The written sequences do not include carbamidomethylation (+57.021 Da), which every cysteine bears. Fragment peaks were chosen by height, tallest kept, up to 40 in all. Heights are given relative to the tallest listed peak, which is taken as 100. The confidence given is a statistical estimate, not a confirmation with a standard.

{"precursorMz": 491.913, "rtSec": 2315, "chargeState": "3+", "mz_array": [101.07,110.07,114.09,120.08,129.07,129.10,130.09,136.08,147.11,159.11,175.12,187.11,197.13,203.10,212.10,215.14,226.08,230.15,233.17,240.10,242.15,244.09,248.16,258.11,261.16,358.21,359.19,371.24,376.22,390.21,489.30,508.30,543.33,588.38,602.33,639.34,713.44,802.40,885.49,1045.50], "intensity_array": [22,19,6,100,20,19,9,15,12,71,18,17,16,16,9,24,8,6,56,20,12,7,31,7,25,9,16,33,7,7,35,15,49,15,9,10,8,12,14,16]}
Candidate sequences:
1. SVEIGGEYMHPVR [near certain]
Intensity explained: 29%
From protein: Bacterial surface antigen (D15) domain-containing protein (HMPREF9195_01958, A0AA87NLP9)
Location: 922-934
Order not fixed by the main ion series: S1-V2, E3-I4, G5-E7, P11-V12
Peak annotations: 175.12 y1; 371.24 y3; 508.30 y4; 639.34 y5; 802.40 y6; 1045.50 y9; 187.11 b2; 159.11 a2; 226.08 internal GGE-H2O; 244.09 internal GGE; 110.07 imm. H; 136.08 imm. Y
Probable second peptide in the scan: FLEQQNQVLQTK, charge 3, m/z 492.60; its peaks: 147.11 y1; 248.16 y2; 261.16 b2; 376.22 y3; 390.21 b3; 489.30 y4; 588.38 y5

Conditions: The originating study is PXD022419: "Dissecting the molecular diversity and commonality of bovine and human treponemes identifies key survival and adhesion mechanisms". The sample: material: cell pellet. The sample was digested using trypsin. Note that the instrument was Q Exactive.